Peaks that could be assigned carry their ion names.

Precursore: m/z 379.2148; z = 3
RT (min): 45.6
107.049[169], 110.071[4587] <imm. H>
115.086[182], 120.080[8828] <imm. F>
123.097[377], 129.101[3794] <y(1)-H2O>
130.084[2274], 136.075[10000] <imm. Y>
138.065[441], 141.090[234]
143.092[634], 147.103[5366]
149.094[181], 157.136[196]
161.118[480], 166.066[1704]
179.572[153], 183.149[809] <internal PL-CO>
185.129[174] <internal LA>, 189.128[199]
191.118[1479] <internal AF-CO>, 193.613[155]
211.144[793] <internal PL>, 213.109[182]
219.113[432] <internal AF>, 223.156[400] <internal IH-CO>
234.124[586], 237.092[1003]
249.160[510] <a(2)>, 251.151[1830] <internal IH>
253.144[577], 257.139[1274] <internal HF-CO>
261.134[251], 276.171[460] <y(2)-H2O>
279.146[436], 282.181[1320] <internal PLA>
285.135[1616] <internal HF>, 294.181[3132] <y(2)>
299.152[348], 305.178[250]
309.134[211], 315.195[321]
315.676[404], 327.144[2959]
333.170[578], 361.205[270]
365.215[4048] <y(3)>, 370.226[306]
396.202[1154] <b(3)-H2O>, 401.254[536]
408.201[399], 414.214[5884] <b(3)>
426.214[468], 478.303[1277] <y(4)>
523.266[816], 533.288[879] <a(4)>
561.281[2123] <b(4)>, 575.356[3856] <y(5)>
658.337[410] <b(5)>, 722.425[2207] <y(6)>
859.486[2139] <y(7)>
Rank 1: YIHFPLAFK
Assignment confidence: very high, 98%
Other contenders: none close
Modifications: none | Explained intensity: 73% | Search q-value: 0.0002 | Measured neutral mass: 1134.623 Da | Peptide ends: one end was not made by the enzyme | Stretches of unproven order: Y1-I2, F8-K9

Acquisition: Protease used: trypsin.